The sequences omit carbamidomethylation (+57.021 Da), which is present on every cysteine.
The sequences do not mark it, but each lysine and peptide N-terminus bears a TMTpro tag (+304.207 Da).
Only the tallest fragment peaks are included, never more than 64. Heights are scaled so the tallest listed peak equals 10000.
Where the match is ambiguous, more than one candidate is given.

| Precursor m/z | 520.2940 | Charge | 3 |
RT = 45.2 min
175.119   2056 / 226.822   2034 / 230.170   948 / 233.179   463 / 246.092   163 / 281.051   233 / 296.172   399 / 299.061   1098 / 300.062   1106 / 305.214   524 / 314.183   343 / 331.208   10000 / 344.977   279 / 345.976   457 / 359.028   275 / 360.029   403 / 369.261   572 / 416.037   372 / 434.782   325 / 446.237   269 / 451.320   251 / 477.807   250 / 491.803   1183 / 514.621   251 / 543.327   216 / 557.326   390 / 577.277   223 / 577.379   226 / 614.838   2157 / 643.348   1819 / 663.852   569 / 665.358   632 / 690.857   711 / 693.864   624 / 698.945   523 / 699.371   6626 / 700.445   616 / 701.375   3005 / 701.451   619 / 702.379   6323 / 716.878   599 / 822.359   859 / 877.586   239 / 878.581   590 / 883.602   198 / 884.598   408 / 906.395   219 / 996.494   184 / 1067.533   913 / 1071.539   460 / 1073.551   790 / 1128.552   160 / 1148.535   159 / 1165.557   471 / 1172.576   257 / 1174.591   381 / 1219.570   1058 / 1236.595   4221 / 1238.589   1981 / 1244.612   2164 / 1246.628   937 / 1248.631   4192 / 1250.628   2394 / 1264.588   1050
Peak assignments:
- 175.119: y1
- 331.208: y3
- 446.237: y4
- 577.277: y5
- 822.359: y7
- 369.261: b1(2+)
- 434.782: b2(2+)
- 491.803: b3(2+)
- 557.326: b4(2+)
- 614.838: b5(2+)
- 643.348: b6(2+)
- 314.183: y3-NH3
- 514.621: precursor-NH3(3+)
- 305.214: tag ion
Interpretation: KMNMDGVR
How sure: 99%
Runners-up: none in contention
PTMs: only the fixed ones
Explained intensity: 28%
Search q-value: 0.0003

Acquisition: The peptides come from proteins digested with trypsin. Which instrument? Orbitrap Fusion Lumos.